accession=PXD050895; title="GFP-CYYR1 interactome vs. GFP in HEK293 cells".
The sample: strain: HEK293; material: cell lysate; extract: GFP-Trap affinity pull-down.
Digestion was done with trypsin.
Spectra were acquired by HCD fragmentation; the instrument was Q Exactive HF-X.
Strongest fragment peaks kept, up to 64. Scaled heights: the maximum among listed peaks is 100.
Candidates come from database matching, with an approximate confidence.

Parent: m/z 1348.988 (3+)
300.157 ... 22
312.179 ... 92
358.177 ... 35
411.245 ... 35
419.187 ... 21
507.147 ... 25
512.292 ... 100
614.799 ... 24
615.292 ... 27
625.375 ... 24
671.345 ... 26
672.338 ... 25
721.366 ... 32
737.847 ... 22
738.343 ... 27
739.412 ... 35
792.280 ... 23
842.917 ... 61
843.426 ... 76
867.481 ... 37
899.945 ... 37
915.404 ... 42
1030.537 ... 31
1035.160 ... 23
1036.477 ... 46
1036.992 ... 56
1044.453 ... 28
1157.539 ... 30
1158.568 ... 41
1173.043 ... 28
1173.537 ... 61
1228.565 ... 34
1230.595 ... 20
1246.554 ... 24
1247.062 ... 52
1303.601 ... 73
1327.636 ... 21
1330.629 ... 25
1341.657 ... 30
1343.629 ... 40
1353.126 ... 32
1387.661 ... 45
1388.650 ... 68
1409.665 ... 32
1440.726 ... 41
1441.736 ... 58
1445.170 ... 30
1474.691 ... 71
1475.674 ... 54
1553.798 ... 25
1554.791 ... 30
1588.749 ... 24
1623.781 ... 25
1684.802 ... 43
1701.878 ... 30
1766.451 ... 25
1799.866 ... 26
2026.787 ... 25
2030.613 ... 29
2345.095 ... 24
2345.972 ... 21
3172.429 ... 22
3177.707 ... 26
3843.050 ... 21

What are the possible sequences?
#1 (pyro)-QVFAENKDEIALVLFGTDGTDNPLSGGDQYQNITVHR: 99%

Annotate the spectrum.
312.179,y(2) +HR
411.245,y(3) +V
512.292,y(4) +T
625.375,y(5) +I
739.412,y(6) +N
867.481,y(7) +Q
1030.537,y(8) +Y
1330.629,y(11) +GDQ
1387.661,y(12) +G
1474.691,y(13) +S
737.847,y(13)²⁺
1684.802,y(15) +PL
842.917,y(15)²⁺
899.945,y(16)²⁺ +N
1036.477,y(19)²⁺ +GTD
2345.095,y(22) +GTD
1173.043,y(22)²⁺
1246.554,y(23)²⁺ +F
358.177,b(3) +(pyro)-QVF
915.404,b(8)
1044.453,b(9) +E
1157.539,b(10) +I
1228.565,b(11) +A
614.799,b(11)²⁺
1341.657,b(12) +L
671.345,b(12)²⁺
1440.726,b(13) +V
1553.798,b(14) +L
1343.629,y(25)-H2O²⁺
1799.866,y(33)-H2O²⁺
738.343,y(13)²⁺ iso1
1173.537,y(22)²⁺ iso1
1247.062,y(23)²⁺ iso1
1441.736,b(13) iso1
1554.791,b(14) iso1

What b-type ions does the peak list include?
b3, b8, b9, b10, b11, b12, b13 and b14.

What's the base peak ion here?
m/z 512.292 is due to y(4), that is, the last 4 residues (TVHR), charge 1+.

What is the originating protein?
X-ray repair cross-complementing protein 5 (XRCC5, P13010), residues 45 to 81.

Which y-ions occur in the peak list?
y2, y3, y4, y5, y6, y7, y8, y11, y12, y13, y15, y16, y19, y22 and y23.